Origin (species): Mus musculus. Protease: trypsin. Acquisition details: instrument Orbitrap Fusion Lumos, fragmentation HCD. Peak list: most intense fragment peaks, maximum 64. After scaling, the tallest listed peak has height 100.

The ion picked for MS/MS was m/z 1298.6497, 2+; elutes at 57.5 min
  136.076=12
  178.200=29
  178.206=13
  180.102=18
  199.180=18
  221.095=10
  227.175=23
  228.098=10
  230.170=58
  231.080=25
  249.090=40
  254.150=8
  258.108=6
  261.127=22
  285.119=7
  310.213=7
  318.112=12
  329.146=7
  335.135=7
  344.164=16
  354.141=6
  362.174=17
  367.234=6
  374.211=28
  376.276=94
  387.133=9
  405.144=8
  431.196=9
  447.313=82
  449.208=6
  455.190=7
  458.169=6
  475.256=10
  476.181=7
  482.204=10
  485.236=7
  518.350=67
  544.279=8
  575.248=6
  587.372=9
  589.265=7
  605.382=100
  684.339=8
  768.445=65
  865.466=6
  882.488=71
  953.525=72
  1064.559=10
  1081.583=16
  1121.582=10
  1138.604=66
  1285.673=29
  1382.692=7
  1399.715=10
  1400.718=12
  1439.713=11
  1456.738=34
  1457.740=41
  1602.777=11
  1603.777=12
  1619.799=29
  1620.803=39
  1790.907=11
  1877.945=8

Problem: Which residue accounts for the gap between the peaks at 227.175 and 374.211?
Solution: For a gap of 147.036, the match is methionine (M) with oxidation, with residue mass 147.035.

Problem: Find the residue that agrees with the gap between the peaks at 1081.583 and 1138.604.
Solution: A gap of 57.021 fits glycine (G), residue mass 57.021.

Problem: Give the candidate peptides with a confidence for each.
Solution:
#1 ILM[+15.9949]TSSASGIYGNFGQANYSAAK[+229.1629] (99%)

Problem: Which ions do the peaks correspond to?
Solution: {"immonium Y": 136.076, "a2": 199.180, "int M[+15.9949]T-CO": 221.095, "b2": 227.175, "tag ion": 230.170, "int M[+15.9949]T-H2O": 231.080, "int M[+15.9949]T": 249.090, "int LM[+15.9949]": 261.127, "b3-CH4SO": 310.213, "int YGN": 335.135, "int LM[+15.9949]T-H2O": 344.164, "int LM[+15.9949]T": 362.174, "b3": 374.211, "y1": 376.276, "y2": 447.313, "int LM[+15.9949]TS": 449.208, "b4": 475.256, "int YGNF": 482.204, "y3": 518.350, "b5-H2O": 544.279, "y4-H2O": 587.372, "y4": 605.382, "y5": 768.445, "y6-NH3": 865.466, "y6": 882.488, "y7": 953.525, "y8-NH3": 1064.559, "y8": 1081.583, "y9-NH3": 1121.582, "y9": 1138.604, "y10": 1285.673, "y11-NH3": 1382.692, "y11": 1399.715, "y11 iso1": 1400.718, "y12-NH3": 1439.713, "y12": 1456.738, "y12 iso1": 1457.740, "y13-NH3": 1602.777, "y13-NH3 iso1": 1603.777, "y13": 1619.799, "y13 iso1": 1620.803}